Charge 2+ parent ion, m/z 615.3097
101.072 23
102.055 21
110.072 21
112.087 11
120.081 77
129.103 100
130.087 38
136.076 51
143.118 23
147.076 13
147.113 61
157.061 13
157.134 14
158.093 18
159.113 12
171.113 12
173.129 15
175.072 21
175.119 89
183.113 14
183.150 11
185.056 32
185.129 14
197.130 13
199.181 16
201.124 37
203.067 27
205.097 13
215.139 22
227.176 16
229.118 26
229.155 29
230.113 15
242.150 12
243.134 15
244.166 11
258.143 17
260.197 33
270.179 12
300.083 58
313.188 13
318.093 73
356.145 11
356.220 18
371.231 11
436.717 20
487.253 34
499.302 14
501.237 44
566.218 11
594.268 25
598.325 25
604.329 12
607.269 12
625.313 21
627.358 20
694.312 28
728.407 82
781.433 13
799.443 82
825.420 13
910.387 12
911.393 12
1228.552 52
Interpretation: DSDLATQNRPL (prob. 99%)
Modifications: none
Chemical formula: C50H84N16O20
Error: +0.1 ppm
Matched intensity: 31%
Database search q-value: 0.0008
Protein: Sister chromatid cohesion protein PDS5 homolog A (PDS5A, Q29RF7)
Protein positions: 314-324
Species: Homo sapiens
Marked peaks: 229.16: y2+, 499.30: y4+, 627.36: y5+, 728.41: y6+, 799.44: y7+, 203.07: b2+, 318.09: b3+, 501.24: b9++, 781.43: y7-H2O+, 185.06: b2-H2O+, 300.08: b3-H2O+, 175.07: a2+, 101.07: immonium Q, 112.09: immonium R-NH3

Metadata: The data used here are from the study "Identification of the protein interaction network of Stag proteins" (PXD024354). Derived from Homo sapiens. Conditions of this sample: strain: HCT116 RAD21-mAID-mClover OsTIR1; material: chromatin-bound protein immunoprecipitate. Proteolysis: trypsin. Spectrometer: Q Exactive. The peak lists were processed by MaxQuant, which moves fragments of known charge to their 1+ m/z.